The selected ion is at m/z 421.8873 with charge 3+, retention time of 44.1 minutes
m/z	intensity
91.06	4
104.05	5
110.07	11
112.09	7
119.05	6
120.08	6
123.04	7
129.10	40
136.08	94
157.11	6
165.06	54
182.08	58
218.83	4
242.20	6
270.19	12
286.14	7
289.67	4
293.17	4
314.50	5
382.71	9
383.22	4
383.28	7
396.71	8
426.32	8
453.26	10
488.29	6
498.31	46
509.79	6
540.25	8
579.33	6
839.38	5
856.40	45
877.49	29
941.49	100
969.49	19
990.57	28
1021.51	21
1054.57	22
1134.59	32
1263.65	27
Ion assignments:
182.08 → y(1)
289.67 → b(4)++
856.40 → b(6)
969.49 → b(7)
839.38 → b(6)-NH3
941.49 → a(7)
1263.65 → prec
104.05 → immonium M
110.07 → immonium H
112.09 → immonium R-NH3
136.08 → immonium Y
Proposed peptide: RQHRM(+15.99)MILY (low) / RQHRMM(+15.99)ILY (low)
The site of the modification is ambiguous.
Organism: Homo sapiens
Observed mass: 1262.640 Da

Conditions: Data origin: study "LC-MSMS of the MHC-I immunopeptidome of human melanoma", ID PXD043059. This sample is of Homo sapiens origin. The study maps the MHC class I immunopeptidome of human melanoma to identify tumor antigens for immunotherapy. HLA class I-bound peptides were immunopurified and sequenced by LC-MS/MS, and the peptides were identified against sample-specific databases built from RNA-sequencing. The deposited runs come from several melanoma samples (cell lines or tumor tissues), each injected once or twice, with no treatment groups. Sample details: extract: MHC class I immunoprecipitated peptides. The peptides were not produced by a protease digestion step. Instrument: orbitrap.